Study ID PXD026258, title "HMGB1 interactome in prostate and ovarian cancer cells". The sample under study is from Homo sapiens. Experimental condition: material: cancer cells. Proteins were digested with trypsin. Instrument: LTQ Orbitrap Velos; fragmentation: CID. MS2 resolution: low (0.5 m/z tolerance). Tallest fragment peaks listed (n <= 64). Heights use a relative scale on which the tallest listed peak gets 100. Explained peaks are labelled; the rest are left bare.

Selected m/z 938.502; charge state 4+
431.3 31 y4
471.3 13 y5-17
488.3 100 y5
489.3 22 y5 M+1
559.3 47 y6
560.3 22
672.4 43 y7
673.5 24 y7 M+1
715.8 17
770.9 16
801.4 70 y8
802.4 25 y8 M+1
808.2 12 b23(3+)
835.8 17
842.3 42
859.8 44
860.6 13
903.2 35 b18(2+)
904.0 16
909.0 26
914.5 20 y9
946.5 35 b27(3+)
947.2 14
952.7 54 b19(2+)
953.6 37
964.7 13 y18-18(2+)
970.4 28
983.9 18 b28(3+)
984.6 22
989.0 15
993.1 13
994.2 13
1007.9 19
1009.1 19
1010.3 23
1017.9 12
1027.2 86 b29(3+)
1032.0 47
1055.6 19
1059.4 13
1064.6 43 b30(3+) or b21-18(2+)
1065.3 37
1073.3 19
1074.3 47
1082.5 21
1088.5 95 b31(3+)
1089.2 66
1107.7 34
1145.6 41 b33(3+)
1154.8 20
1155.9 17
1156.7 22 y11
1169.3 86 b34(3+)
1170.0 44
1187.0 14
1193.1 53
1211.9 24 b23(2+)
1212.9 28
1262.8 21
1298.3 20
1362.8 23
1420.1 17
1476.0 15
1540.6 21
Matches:
#1 KGNYSERVGAGAPVYLAAVLEYLTAEILELAGNAAR with an M+1 precursor, 0.60
#2 KGN[+0.9840]YSERVGAGAPVYLAAVLEYLTAEILELAGNAAR, 0.15
Precursor neutral mass: 3749.979 Da (M+1 peak)